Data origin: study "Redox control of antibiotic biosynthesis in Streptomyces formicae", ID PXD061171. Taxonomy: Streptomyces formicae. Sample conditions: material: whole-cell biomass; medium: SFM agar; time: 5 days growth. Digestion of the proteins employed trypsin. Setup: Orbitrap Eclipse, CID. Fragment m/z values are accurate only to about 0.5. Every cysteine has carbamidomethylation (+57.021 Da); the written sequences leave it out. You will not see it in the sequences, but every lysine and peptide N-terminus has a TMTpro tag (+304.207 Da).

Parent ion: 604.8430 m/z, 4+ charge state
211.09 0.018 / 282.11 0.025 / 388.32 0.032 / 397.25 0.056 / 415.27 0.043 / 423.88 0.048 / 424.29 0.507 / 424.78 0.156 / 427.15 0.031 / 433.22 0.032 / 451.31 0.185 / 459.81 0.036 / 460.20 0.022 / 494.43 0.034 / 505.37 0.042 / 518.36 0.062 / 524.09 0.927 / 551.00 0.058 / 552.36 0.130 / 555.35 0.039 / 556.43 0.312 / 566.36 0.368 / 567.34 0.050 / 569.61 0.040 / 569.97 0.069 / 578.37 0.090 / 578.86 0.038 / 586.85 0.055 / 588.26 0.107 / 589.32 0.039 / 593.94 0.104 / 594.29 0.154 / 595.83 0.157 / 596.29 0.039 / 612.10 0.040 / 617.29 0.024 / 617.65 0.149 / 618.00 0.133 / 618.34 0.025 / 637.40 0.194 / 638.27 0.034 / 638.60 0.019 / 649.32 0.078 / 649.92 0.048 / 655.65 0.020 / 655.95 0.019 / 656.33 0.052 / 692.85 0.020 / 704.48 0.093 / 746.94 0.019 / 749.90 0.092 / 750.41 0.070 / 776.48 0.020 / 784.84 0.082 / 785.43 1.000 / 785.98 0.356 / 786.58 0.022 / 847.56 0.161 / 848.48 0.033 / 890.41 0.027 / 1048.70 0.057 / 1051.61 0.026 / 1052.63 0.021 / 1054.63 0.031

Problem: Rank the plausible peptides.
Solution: DKGSDSVSNAPLADK
P(correct): 0.99

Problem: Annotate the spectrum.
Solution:
- b10++, 785.43
- y5++, 424.29
- y2, 566.36
- b5++, 556.43
- y3, 637.40
- y1, 451.31
- y5, 847.56
- b9++, 749.90
- b7++, 649.32
- y2 isotope, 567.34
- y6++, 459.81
- y3 isotope, 638.27
- y5 isotope, 848.48
- b12++, 890.41

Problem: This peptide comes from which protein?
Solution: Putative arginine/ornithine binding protein (KY5_5402c, A0A291QF40), residues 42 to 56.